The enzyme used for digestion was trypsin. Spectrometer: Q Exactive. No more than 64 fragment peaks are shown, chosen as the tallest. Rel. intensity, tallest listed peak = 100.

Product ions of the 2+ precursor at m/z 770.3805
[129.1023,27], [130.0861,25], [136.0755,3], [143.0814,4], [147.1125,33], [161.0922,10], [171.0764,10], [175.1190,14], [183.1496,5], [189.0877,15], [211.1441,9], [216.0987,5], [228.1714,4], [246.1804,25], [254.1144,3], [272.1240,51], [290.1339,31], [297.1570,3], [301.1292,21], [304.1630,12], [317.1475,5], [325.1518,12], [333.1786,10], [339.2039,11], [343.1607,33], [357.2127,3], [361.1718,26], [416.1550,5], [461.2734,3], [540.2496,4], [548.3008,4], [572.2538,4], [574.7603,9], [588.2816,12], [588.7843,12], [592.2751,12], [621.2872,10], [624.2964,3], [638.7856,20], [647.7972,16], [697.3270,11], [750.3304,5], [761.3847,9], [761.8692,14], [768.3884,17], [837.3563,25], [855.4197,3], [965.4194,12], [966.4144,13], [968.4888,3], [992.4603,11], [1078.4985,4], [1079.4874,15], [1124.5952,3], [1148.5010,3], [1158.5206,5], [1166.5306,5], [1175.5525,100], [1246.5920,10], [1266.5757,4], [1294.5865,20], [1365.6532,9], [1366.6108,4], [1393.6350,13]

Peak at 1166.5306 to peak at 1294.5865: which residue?
That is a gap of 128.0559, so it matches glutamine (Q) (residue mass 128.0586).

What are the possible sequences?
* YHDRLSGYSSQVK | 99%

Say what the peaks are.
147.11 is y1, 246.18 is y2, 461.27 is y4, 548.30 is y5, 768.39 is y7, 855.42 is y8, 968.49 is y9, 1124.60 is y10, 301.13 is b2, 416.16 is b3, 572.25 is b4, 992.46 is b8, 1079.49 is b9, 540.25 is b9++, 1166.53 is b10, 1294.59 is b11, 647.80 is b11++, 1393.64 is b12, 697.33 is b12++, 129.10 is y1-H2O, 130.09 is y1-NH3, 228.17 is y2-H2O, 357.21 is y3-NH3, 1148.50 is b10-H2O, 574.76 is b10-H2O++, 638.79 is b11-H2O++, 1266.58 is a11, 1365.65 is a12, 761.38 is prec-H2O++, 761.87 is prec-NH3++, 136.08 is imm(Y)

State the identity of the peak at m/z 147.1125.
The m/z 147.1125 peak is y1, meaning the last residue (K), charge 1+.

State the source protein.
chitinase (GSMUA_303820.1, A0A8D7B5Z8, Musa acuminata), residues 290 to 302 (other genes whose proteins hold it: 1).

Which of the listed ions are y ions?
y1, y2, y4, y5, y7, y8, y9 and y10.